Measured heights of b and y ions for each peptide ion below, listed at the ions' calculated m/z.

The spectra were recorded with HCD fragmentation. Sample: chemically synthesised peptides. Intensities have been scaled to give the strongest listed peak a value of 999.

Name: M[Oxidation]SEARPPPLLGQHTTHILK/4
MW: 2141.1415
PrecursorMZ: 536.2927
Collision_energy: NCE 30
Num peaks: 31
147.113 637 y1
235.075 175 b2
260.197 450 y2
296.131 125 b5++
344.658 162 b6++
373.281 50 y3
383.224 50 y10+++
393.184 175 b7++
425.251 300 y7++
441.711 50 b8++
498.253 37 b9++
511.261 50 b14+++
517.791 487 y9++
517.972 62 y14+++
570.005 75 y15+++
574.333 999 y10++
590.630 75 b16+++
593.684 774 y16+++
611.388 162 y5
630.875 350 y11++
636.699 575 y17+++
665.709 887 y18+++
679.401 737 y12++
712.435 325 y6
727.928 212 y13++
776.454 150 y14++
816.912 162 b15++
849.494 175 y7
885.441 150 b16++
995.498 50 b9
1034.574 75 y9

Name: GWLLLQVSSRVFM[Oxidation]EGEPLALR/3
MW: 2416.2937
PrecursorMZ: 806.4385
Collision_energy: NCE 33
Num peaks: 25
175.119 250 y1
244.108 999 b2
285.192 20 y5++
288.203 60 y2
357.192 779 b3
359.240 30 y3
470.276 210 b4
569.377 480 y5
583.360 50 b5
698.420 60 y6
717.382 20 y12++
755.441 200 y7
760.898 40 y13++
804.414 300 y14++
810.487 20 b7
853.948 320 y15++
884.484 110 y8
917.978 440 y16++
974.520 410 y17++
1031.062 230 y18++
1087.604 110 y19++
1140.652 50 b10
1178.587 30 y10
1239.721 30 b11
1277.656 20 y11

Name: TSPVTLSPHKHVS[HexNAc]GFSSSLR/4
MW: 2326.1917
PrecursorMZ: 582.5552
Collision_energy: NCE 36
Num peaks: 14
175.119 430 y1
189.087 999 b2
385.208 160 b4
460.745 70 b9++
549.299 330 y5
686.372 180 b7
753.389 559 y7
772.894 120 y12++
783.425 320 b8
821.421 130 y13++
920.484 929 b9
921.479 410 y15++
972.003 170 y16++
1043.500 360 y8

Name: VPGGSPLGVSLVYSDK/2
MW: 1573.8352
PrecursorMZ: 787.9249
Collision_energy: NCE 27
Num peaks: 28
147.113 40 y1
254.150 20 b3
262.140 40 y2
311.171 30 b4
349.172 80 y3
398.203 130 b5
512.235 120 y4
589.327 60 y11++
608.340 30 b7
611.304 40 y5
632.843 10 y12++
665.362 40 b8
724.388 20 y6
738.391 999 y15++
764.430 40 b9
811.420 100 y7
910.488 20 y8
964.546 40 b11
967.509 100 y9
1063.615 40 b12
1080.594 20 y10
1177.646 240 y11
1226.678 10 b13
1264.678 30 y12
1321.700 20 y13
1378.721 100 y14
1428.737 10 b15
1475.774 20 y15

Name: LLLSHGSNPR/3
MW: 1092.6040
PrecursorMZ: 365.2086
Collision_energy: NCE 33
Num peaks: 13
175.119 80 y1
227.175 100 b2
272.172 90 y2
334.167 819 y6++
377.683 360 y7++
386.215 30 y3
434.225 110 y8++
473.247 140 y4
490.767 40 y9++
530.268 999 y5
667.327 180 y6
754.359 280 y7
867.443 20 y8